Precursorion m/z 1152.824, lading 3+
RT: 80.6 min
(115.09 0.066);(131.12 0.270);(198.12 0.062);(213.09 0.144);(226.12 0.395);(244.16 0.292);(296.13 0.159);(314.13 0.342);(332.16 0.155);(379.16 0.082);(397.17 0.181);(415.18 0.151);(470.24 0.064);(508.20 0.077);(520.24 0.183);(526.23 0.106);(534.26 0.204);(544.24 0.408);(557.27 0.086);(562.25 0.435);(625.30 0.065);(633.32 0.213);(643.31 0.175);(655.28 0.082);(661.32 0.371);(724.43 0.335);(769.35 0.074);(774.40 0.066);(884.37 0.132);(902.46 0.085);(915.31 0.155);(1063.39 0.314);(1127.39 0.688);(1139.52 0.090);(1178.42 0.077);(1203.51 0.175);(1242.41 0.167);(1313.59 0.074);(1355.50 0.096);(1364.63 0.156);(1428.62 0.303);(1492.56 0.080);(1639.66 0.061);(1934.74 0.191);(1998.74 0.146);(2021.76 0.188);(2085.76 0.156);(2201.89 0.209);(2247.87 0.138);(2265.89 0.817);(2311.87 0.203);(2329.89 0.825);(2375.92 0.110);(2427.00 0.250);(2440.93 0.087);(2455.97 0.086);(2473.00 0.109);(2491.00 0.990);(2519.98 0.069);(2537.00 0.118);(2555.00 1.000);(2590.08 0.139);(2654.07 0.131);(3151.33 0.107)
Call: IQPDTTFVPQPFSPDM[Oxidation]FHLDPDMC[Methylthio]DM[Oxidation]EPK - doubtful
Ion assignments: y2+ at 244.16, internal PDT-H2O at 296.13, internal PDT at 314.13, internal PFS at 332.16, internal PDTT at 415.18, internal PQPF at 470.24, y4+ at 520.24, internal PFSPD at 544.24, internal PQPFS at 557.27, internal PDTTF at 562.25, internal PDTTFV at 661.32, b8+ at 902.46, y7+ at 915.31, y9-CH4SO+ at 1063.39, y9+ at 1127.39, y10-CH4SO+ at 1178.42, y10+ at 1242.41, y11+ at 1355.50, y12+ at 1492.56, y16-CH4SO+ at 1934.74, y16+ at 1998.74, y17-CH4SO+ at 2021.76, y17+ at 2085.76, y19-CH4SO+ at 2265.89, y19-H2O+ at 2311.87, y19+ at 2329.89, y20-NH3+ at 2440.93, y21-CH4SO+ at 2491.00, y21-H2O+ at 2537.00, y21+ at 2555.00, y22-CH4SO+ at 2590.08, y22+ at 2654.07, y27-CH4SO+ at 3151.33

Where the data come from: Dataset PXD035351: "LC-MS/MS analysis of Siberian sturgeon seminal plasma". The sample was sourced from Acipenser baerii. Recorded for this sample: material: seminal plasma; treatment: LH-RH injection. The peptides result from digestion with trypsin. Spectra were acquired on Orbitrap Exploris 480.